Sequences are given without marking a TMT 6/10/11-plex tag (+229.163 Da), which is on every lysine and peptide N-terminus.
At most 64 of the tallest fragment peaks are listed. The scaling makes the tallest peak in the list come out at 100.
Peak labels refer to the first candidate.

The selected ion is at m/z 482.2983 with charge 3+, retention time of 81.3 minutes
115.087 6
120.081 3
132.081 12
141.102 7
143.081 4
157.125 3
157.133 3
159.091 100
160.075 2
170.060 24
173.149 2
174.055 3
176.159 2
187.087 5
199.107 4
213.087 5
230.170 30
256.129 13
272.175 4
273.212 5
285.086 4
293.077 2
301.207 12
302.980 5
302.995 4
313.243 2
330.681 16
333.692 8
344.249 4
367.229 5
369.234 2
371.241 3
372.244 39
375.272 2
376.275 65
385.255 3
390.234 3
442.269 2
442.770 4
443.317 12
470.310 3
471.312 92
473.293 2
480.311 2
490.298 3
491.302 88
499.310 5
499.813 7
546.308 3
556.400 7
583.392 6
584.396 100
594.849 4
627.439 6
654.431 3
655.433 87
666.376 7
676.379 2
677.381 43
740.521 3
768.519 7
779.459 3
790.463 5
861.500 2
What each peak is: 376.275 y1+ +K, 491.302 y2+ +D, 677.381 y3+ +W, 790.463 y4+ +L, 861.500 y5+ +A, 301.207 b1+ +A, 372.244 b2+ +A, 471.312 b3+ +V, 584.396 b4+ +L, 655.433 b5+ +A, 768.519 b6+ +L, 473.293 y2-H2O+, 330.681 y3-NH3++, 273.212 a1+, 344.249 a2+, 443.317 a3+, 556.400 a4+, 627.439 a5+, 740.521 a6+, 159.091 immonium W, 230.170 whole tag
Candidate: AAVLALWDK (prob. 99%)
Chemical formula: C63[13C]8H115N13[15N]2O16 | Cleavages seen: 8 of 8 | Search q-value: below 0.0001 | Taxon: Equus caballus

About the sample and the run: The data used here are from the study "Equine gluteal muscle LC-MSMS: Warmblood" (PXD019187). The sample material stems from Equus caballus. Snap-frozen gluteal muscle in RIPA buffer; FASP trypsin digest; C18 desalting; TMT10 labelling, pooled; OFFGEL fractionation into 12 fractions; EASY-nLC 1200 C18 nano-LC; Q Exactive HF-X, top 20 HCD. Conditions of this sample: strain: Warmblood; material: gluteus medius muscle; mixed groups: myofibrillar myopathy and control horses in one TMT10 set; extract: RIPA buffer protein extract, tryptic peptides. Proteolysis: trypsin.